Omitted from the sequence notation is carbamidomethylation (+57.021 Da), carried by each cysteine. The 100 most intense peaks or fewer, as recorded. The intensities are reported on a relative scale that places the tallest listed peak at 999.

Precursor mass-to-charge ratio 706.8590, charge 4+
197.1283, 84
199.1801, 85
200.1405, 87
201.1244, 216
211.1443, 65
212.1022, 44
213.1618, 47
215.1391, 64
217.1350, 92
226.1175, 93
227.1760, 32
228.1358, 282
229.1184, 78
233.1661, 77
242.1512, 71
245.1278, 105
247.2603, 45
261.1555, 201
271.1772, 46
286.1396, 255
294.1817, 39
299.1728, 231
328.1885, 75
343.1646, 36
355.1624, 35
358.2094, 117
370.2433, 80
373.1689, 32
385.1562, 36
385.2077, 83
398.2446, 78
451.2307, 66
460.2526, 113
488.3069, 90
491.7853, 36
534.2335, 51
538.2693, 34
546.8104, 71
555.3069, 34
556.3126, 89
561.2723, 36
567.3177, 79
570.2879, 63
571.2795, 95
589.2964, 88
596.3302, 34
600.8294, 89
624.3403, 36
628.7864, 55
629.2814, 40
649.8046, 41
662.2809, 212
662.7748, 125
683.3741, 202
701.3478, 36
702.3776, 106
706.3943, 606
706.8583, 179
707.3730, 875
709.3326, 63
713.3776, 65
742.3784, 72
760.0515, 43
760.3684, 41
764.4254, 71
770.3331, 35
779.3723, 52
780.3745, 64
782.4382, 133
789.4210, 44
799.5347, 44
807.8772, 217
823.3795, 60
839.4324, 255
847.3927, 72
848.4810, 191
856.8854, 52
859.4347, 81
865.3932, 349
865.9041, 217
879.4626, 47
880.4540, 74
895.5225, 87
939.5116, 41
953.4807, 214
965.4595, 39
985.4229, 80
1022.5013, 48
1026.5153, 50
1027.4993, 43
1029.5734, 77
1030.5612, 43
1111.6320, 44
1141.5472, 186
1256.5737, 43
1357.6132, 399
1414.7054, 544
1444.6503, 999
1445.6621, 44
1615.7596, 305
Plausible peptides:
#1 AGVAVGDLVLSIDGISTDGMNHLEAQNK	0.99
Modifications: none
Elemental formula: C119H198N34O43S
Calculated mass: 2823.4073 Da
Cleavages seen: 20 of 27
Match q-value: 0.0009
Precursor neutral mass: 2823.407 Da
Stretches of unproven order: A1-V3, G6-D7, S11-I12, G19-M20, A25-Q26, N27-K28
Explained peaks: {"200.1405": "a_3+", "201.1244": "int(LS)", "213.1618": "int(LV)", "228.1358": "b_3+", "229.1184": "int(DL)", "261.1555": "y_2+", "271.1772": "a_4+", "286.1396": "int(GDL)", "299.1728": "b_4+", "328.1885": "int(DLV)", "343.1646": "int(AVGD)", "370.2433": "a_5+", "385.2077": "int(VGDL)", "398.2446": "b_5+", "451.2307": "int(HLEA)", "460.2526": "y_4+", "570.2879": "b_7+", "571.2795": "y_10++", "589.2964": "y_5+", "628.7864": "y_11++", "683.3741": "b_8+", "702.3776": "y_6+", "706.8583": "precursor++++", "764.4254": "b_9-H2O+", "779.3723": "y_14++", "782.4382": "b_9+", "807.8772": "y_15++", "839.4324": "y_7+", "856.8854": "y_16-NH3++", "865.3932": "y_16++", "895.5225": "b_10+", "953.4807": "y_8+", "965.4595": "y_18++", "1141.5472": "y_10+", "1256.5737": "y_11+", "1357.6132": "y_12+", "1444.6503": "y_13+", "1445.6621": "y_13+ isotope"}

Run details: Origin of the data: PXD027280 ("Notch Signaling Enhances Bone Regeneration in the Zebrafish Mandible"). Taxonomy: Danio rerio. The sample: material: regenerating mandible tissue. The digesting enzyme was trypsin. For these measurements the instrument was Q Exactive HF. Fragments with a clear isotope pattern were recalculated as singly charged ions.